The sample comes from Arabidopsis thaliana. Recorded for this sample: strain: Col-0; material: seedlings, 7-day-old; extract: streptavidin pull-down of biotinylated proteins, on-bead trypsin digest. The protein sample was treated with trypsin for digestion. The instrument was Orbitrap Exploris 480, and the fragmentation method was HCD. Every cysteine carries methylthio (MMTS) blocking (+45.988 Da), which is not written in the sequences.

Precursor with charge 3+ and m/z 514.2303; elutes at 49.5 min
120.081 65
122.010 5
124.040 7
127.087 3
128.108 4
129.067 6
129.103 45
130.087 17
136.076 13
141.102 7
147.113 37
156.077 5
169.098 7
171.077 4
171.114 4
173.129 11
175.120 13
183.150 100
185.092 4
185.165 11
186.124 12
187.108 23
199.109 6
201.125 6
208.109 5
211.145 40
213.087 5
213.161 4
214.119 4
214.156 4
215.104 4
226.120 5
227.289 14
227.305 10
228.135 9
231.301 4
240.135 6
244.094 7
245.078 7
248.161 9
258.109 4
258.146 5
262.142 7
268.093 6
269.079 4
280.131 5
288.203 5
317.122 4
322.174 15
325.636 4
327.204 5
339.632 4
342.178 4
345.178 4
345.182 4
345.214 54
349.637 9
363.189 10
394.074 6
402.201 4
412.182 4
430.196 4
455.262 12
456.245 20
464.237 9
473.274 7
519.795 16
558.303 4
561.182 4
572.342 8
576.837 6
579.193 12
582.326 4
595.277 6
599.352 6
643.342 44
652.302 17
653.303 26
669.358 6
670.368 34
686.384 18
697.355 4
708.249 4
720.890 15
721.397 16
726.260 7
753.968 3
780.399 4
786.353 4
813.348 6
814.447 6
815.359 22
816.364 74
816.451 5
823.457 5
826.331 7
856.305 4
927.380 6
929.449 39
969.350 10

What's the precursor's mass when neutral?
1539.669 Da, obtained as 3 × (m/z − 1.00728).

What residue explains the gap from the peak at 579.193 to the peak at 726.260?
gap=147.067; residue=phenylalanine (F); residue mass=147.068

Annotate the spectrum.
- y1 +K, 147.11
- y2 +T, 248.16
- y3 +P, 345.21
- y4 +Q, 473.27
- y5 +V, 572.34
- y6 +N, 686.38
- b2 +GK, 186.12
- b4 +DE, 430.20
- b5 +C, 579.19
- b6 +F, 726.26
- b8 +EN, 969.35
- y1-H2O, 129.10
- y1-NH3, 130.09
- y3-H2O, 327.20
- y4-H2O, 455.26
- y4-NH3, 456.25
- y4-H2O(2+), 228.14
- y6-NH3, 669.36
- b2-NH3, 169.10
- b4-H2O, 412.18
- b5-H2O, 561.18
- b6-H2O, 708.25
- a4, 402.20
- NVQ internal, 342.18
- DEC internal, 394.07
- imm(F), 120.08

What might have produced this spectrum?
- GKDECFENVQPTK | 0.99

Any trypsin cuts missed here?
Number missed: 1, directly after K2.

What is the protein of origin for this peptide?
La protein 2 (LA2, Q0V7U7), residues 381 to 393; it is shared, with other genes numbering 1.